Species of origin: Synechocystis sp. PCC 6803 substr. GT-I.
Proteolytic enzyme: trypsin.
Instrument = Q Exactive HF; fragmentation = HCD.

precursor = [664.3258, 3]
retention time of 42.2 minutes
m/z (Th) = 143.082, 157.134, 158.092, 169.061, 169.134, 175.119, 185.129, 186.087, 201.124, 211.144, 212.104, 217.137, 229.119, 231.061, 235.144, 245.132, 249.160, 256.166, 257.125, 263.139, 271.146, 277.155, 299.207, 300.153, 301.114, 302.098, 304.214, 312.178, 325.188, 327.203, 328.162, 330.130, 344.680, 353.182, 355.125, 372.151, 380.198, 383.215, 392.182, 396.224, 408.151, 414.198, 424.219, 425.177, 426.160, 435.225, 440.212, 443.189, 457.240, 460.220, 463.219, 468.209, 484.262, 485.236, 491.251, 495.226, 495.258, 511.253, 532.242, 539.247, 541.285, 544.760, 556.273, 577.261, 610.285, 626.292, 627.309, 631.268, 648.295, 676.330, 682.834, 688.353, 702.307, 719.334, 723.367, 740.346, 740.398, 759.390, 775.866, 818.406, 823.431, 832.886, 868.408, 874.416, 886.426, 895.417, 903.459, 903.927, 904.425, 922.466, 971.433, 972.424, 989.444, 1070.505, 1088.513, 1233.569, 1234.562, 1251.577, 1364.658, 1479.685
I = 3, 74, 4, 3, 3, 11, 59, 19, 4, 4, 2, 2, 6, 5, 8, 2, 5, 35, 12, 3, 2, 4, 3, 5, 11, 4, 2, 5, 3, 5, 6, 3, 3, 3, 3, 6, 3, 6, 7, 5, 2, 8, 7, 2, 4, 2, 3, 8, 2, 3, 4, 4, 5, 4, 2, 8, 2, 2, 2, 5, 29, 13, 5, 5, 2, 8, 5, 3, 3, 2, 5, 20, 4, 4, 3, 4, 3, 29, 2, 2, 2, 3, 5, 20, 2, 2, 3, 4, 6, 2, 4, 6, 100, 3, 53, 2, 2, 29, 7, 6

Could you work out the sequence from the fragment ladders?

Precursor at m/z 664.3258 and 3+, hence neutral mass 1989.956 Da.

y ions: C-terminus first, starting mass water plus a proton (19.018):
y1 175.119: +156.101 = R
y2 312.178: +137.059 = H
y3 383.215: +71.037 = A
y4 484.262: +101.047 = T
y5 541.285: +57.023 = G
y6 688.353: +147.068 = F
y7 759.390: +71.037 = A
y8 874.416: +115.026 = D
y9 989.444: +115.028 = tentatively D
y10 1088.513: +99.069 = V
y11 1251.577: +163.064 = Y
y12 1364.658: +113.081 = L/I
y13 1479.685: +115.027 = D
The gap from the last y ion to the whole peptide (MH+) is 511.28, which corresponds to residues not identified by this step

b ions, from the N-terminus, starting at a proton (1.007):
b2 185.129: +184.122 = tentatively A + L/I, order unknown
b3 256.166: +71.037 = A
b4 327.203: +71.037 = A
b? 627.309: +300.106 = tentatively H + Y, or N + W, order unknown
b? 740.398: +113.089 = L/I
b? 903.459: +163.061 = Y

Between the cleavages of b 327.203 and y 1479.685, by the precursor mass: 185.08 = tentatively A + N, or G + Q, order unknown

These singly charged ions give only part of the sequence: (184.122 Da)AA(185.08 Da)DLYV(115.028 Da)DAFGTAHR. Mass does not tell L from I, so L stands for either.

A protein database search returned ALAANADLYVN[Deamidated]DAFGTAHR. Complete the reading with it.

184.122: AL, 184.121 by calculation
185.08: NA, 185.080 by calculation
115.028: N[Deamidated], 115.027 by calculation
The peptide's calculated mass is 1989.954 Da.

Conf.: confident
Ions assigned:
m/z 143.082: int. AA
m/z 157.134: a2
m/z 158.092: y1-NH3
m/z 175.119: y1
m/z 185.129: b2
m/z 186.087: int. AN
m/z 201.124: int. DL-CO
m/z 229.119: int. DL
m/z 231.061: int. N[Deamidated]D
m/z 235.144: int. YV-CO
m/z 249.160: int. LY-CO
m/z 256.166: b3
m/z 257.125: int. AAN
m/z 263.139: int. YV
m/z 271.146: y5++
m/z 277.155: int. LY
m/z 299.207: a4
m/z 300.153: int. ADL
m/z 301.114: int. NAD
m/z 302.098: int. N[Deamidated]DA
m/z 312.178: y2
m/z 327.203: b4
m/z 328.162: int. AANA
m/z 330.130: int. VN[Deamidated]D
m/z 344.680: y6++
m/z 372.151: int. ANAD
m/z 380.198: y7++
m/z 383.215: y3
m/z 392.182: int. DLY
m/z 414.198: int. NADL
m/z 424.219: b5-NH3
m/z 463.219: int. ADLY
m/z 484.262: y4
m/z 491.251: int. DLYV
m/z 495.226: y9++
m/z 495.258: b6-NH3
m/z 541.285: y5
m/z 544.760: y10++
m/z 610.285: b7-NH3
m/z 626.292: y11++
m/z 627.309: b7
m/z 682.834: y12++
m/z 688.353: y6
m/z 723.367: b8-NH3
m/z 740.346: y13++
m/z 740.398: b8
m/z 759.390: y7
m/z 775.866: y14++
m/z 832.886: y15++
m/z 868.408: y16++
m/z 874.416: y8
m/z 886.426: b9-NH3
m/z 895.417: y17-NH3++
m/z 903.459: b9
m/z 903.927: y17++
m/z 904.425: y17++ M+1
m/z 971.433: y9-H2O
m/z 972.424: y9-NH3
m/z 989.444: y9
m/z 1070.505: y10-H2O
m/z 1088.513: y10
m/z 1233.569: y11-H2O
m/z 1234.562: y11-H2O M+1
m/z 1251.577: y11
m/z 1364.658: y12
m/z 1479.685: y13